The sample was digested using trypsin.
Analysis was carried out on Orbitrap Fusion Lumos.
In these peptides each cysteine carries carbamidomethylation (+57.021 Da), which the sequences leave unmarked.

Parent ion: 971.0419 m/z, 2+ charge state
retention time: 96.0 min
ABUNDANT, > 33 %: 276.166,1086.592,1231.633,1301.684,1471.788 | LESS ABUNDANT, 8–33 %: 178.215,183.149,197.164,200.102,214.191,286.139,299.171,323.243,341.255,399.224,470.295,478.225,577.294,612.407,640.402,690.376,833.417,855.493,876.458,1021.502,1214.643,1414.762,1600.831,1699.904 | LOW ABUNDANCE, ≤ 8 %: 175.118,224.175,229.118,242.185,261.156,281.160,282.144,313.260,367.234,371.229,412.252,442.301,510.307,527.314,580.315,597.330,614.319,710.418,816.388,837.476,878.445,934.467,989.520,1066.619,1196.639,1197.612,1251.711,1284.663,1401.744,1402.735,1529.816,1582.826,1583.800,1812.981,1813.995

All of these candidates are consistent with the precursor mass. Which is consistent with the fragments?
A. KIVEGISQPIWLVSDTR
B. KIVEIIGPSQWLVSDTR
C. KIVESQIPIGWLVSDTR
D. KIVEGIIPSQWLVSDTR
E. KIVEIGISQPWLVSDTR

KIVEGISQPIWLVSDTR, option A.

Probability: 99%
Annotated peaks:
175.12  y(1)
214.19  a(2)
224.18  b(2)-18
229.12  internal-VE
242.19  b(2)
276.17  y(2)
286.14  internal-VEG
313.26  a(3)
323.24  b(3)-18
341.26  b(3)
399.22  internal-IVEG
442.30  a(4)
470.30  b(4)
478.23  y(4)
510.31  internal-PIWL
527.31  b(5)
577.29  y(5)
612.41  a(6)
640.40  b(6)
690.38  y(6)
837.48  b(8)-18
855.49  b(8)
876.46  y(7)
1086.59  y(9)
1196.64  y(10)-18
1197.61  y(10)-17
1214.64  y(10)
1251.71  b(11)
1284.66  y(11)-17
1301.68  y(11)
1414.76  y(12)
1471.79  y(13)
1582.83  y(14)-18
1583.80  y(14)-17
1600.83  y(14)
1699.90  y(15)
1812.98  y(16)
1814.00  y(16) isotope
Apparently also in the isolation window: QAVLGAGLPISTPCTTINK, charge 2, m/z 971.03; its peaks: b(2) 200.10, y(2) 261.16, b(3) 299.17, b(4) 412.25, b(7) 597.33, b(8) 710.42, y(7) 833.42, y(8) 934.47, y(9) 1021.50, y(11) 1231.63, y(13) 1401.74